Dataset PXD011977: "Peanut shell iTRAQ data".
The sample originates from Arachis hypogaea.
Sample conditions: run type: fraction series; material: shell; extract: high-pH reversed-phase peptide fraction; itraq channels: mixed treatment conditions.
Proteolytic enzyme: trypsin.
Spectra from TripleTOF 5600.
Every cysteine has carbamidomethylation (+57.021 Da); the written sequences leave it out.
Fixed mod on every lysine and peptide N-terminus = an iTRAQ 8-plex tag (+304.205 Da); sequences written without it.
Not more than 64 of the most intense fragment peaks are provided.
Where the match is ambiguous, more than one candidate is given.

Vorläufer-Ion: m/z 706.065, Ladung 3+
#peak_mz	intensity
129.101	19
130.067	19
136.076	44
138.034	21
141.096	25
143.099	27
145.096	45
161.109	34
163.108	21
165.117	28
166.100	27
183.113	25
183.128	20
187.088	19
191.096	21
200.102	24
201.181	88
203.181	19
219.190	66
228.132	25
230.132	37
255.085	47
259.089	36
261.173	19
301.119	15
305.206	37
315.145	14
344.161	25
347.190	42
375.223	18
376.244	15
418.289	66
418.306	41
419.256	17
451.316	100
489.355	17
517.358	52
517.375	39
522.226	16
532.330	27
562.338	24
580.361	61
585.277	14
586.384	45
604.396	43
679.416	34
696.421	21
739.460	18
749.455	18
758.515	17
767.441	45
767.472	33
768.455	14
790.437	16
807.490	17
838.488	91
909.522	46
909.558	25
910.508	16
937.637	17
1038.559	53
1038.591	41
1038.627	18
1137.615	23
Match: LVSYAAEVTAQVEK
Certainty: 0.99
Lower-ranked matches: -
Modifications: only the fixed ones
Intensity explained: 36%
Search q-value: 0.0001
Fragment matches: 451.316 y1, 838.488 b5, 418.289 b1, 580.361 y2, 517.358 b2, 909.522 b6, 586.384 b3-H2O, 136.076 immonium Y, 604.396 b3, 1038.591 b7, 679.416 y3, 767.472 b4, 562.338 y2-H2O, 749.455 b4-H2O, 739.460 a4, 807.490 y4